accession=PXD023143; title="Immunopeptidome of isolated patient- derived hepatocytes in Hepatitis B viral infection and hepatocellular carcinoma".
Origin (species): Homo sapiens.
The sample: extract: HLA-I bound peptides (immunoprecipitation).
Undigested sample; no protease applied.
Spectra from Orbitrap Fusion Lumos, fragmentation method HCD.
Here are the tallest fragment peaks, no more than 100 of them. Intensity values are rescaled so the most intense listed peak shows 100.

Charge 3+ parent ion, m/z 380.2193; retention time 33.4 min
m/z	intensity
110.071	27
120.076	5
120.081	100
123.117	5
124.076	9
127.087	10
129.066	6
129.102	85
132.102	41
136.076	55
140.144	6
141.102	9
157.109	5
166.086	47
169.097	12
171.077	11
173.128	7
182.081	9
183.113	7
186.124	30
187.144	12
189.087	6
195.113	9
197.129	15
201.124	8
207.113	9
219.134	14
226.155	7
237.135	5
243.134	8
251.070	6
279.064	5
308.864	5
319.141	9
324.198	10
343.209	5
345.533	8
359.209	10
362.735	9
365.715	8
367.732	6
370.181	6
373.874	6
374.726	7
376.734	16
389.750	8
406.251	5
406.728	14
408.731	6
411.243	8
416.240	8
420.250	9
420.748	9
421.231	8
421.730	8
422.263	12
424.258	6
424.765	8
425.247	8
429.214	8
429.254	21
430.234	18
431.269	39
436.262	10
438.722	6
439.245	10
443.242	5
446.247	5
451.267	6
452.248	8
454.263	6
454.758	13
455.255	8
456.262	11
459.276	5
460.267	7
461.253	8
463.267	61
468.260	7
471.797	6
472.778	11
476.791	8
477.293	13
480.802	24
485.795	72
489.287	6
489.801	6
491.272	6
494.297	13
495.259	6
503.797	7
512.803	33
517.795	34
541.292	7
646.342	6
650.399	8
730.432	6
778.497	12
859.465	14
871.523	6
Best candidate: NVM(ox)KRKFSL
Confidence in the match: very strong, 99%
Error: +2.8 ppm | Intensity explained: 31% | Cleavages seen: 7 of 8 | From protein: Supervillin (SVIL, O95425) | Location: 1045-1053 | Protein's organism: Homo sapiens | Neutral mass: 1137.636 Da
Fragment ions:
120.081  Imm-F
132.102  y1+
186.124  a2+
201.124  y2-H2O+
219.134  y2+
389.750  y6++
431.269  y7-CH4SO++
452.248  b7-NH3++
454.263  y7-H2O++
454.758  y7-NH3++
463.267  y7++
480.802  y8-CH4SO++
494.297  y4+
503.797  y8-H2O++
512.803  y8++
650.399  y5+
778.497  y6+